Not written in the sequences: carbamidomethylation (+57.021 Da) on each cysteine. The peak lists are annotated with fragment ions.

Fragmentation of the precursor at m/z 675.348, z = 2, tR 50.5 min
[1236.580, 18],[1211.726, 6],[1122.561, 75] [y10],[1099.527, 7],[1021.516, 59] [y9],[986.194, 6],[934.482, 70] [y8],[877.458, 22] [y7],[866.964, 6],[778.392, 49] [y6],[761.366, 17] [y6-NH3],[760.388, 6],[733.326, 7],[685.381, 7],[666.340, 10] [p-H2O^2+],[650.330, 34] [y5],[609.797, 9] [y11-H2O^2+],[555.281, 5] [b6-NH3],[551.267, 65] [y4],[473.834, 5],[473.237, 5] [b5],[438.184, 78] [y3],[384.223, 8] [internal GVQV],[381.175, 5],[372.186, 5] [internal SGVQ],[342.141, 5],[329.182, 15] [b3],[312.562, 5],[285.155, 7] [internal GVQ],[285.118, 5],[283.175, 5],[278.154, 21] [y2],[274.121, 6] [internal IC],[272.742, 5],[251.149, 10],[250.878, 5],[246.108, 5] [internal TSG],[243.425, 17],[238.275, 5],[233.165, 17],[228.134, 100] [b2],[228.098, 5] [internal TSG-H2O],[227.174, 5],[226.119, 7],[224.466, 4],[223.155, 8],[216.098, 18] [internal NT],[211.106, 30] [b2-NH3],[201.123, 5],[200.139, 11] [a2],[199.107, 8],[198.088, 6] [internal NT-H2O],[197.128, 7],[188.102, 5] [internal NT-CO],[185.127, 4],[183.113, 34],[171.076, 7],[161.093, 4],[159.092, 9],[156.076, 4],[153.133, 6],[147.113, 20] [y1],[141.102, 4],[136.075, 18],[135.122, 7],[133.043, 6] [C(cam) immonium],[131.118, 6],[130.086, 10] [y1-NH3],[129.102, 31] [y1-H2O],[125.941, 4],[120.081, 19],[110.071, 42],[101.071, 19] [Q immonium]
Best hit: LNTSGVQVICMK
Posterior probability: 0.99
PTMs: only the fixed ones
Chemical formula: C56H100N16O18S2
Source protein: AP-2 complex subunit mu (AP2M1, Q96CW1)
Protein's organism: Homo sapiens
Precursor neutral mass: 1348.681 Da
Order not fixed by the main ion series: L1-N2

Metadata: Organism: Homo sapiens. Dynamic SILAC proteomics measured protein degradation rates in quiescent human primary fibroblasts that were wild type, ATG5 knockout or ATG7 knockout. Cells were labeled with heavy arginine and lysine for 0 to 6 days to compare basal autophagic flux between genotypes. Fragmentation = HCD.